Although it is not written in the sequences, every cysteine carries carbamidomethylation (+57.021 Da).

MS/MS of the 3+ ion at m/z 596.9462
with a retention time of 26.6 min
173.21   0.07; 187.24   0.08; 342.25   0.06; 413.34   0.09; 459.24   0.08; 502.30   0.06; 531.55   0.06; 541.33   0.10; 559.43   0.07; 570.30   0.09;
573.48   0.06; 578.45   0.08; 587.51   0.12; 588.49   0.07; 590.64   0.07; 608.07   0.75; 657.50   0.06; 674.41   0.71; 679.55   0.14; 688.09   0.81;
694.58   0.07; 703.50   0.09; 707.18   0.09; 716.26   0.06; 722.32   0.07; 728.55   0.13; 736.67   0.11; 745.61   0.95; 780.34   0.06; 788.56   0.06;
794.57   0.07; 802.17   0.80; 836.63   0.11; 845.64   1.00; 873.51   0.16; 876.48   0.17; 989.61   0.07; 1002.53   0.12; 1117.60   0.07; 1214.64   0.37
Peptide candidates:
* VSIDCPDEAKPGVMDR: 0.99
Modifications: only the fixed ones | Precursor error: -0.8 ppm | Explained intensity: 73% | Cleavages seen: 9 of 15 | Order not shown by the fragments: A9-K10, P11-R16
Labelled peaks: 187.24 b2+ | 608.07 y11++ | 674.41 y6+ | 688.09 y12++ | 736.67 y13-H2O++ or y13-NH3++ | 745.61 y13++ | 802.17 y14++ | 836.63 y15-H2O++ | 845.64 y15++ | 873.51 y8+ | 1002.53 y9+ | 1117.60 y10+ | 1214.64 y11+

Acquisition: Cell pellet bead-beaten in RIPA buffer; proteins separated on 3-8% Tris-acetate gel, silver-stained, sliced by size range, reduced, alkylated, trypsin-digested in gel; nanoLC-MS/MS on Orbitrap Fusion Lumos. Experimental condition: run type: fraction series; organism: Candidatus Nanohaloarchaeum antarcticus with Halorubrum lacusprofundi (enrichment co-culture); material: cells (whole cell protein extract); extract: SDS-PAGE gel slice, in-gel trypsin digest; fraction: gel slice 52-95 kDa. The protein sample was treated with trypsin for digestion. Mass spectrometer: Orbitrap Fusion Lumos. Fragment m/z values are accurate only to about 0.5.